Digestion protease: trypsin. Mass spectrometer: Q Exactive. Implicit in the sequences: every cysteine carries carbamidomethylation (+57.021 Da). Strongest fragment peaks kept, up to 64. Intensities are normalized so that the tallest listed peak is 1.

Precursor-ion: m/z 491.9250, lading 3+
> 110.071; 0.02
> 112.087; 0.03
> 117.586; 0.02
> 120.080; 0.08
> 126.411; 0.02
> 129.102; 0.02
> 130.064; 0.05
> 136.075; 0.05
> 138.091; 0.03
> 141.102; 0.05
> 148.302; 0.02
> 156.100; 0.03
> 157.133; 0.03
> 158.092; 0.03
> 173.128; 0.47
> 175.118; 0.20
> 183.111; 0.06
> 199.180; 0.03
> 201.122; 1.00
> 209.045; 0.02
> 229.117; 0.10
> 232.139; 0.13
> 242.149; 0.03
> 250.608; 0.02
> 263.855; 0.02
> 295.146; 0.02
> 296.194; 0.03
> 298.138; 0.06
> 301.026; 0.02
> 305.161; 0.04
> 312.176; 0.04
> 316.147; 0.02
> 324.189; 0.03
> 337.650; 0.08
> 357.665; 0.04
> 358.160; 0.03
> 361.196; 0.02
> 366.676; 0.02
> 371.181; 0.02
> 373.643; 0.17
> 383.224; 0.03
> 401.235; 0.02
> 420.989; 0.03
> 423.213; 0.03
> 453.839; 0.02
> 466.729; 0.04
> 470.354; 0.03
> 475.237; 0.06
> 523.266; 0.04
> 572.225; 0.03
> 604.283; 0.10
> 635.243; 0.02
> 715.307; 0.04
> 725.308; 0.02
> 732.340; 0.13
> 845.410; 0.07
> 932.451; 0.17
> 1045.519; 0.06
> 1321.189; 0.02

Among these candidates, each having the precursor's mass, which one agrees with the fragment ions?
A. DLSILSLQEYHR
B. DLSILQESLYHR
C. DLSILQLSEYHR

A

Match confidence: almost certain, 99%
Interpreted peaks: immonium H = 110.071 | immonium R-NH3 = 112.087 | immonium Y = 136.075 | y1-NH3+ = 158.092 | y1+ = 175.118 | a2+ = 201.122 | b2+ = 229.117 | internal LQ = 242.149 | y2-NH3+ = 295.146 | b3-H2O+ = 298.138 | y2+ = 312.176 | b3+ = 316.147 | y5-H2O++ = 357.665 | y5-NH3++ = 358.160 | y5++ = 366.676 | internal SILS = 401.235 | y6++ = 423.213 | y7++ = 466.729 | y3+ = 475.237 | y8++ = 523.266 | y4+ = 604.283 | y5-NH3+ = 715.307 | y5+ = 732.340 | y6+ = 845.410 | y7+ = 932.451 | y8+ = 1045.519